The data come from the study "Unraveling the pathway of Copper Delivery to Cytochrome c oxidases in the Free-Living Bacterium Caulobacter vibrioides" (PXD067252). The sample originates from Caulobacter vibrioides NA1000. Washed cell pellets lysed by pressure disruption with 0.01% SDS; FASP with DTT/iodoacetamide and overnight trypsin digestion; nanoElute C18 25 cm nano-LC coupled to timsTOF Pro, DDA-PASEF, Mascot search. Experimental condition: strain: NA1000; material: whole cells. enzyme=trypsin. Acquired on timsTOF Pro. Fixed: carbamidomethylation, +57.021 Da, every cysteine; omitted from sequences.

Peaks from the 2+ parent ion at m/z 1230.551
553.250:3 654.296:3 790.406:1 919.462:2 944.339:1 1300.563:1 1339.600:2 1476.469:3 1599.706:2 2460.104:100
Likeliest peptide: MNAHVTPDSVTADSDETWTVAGR
Assignment confidence: toss-up
Assigned peaks: 790.406 (y7), 919.462 (y8), 553.250 (b5), 654.296 (b6), 1339.600 (b13)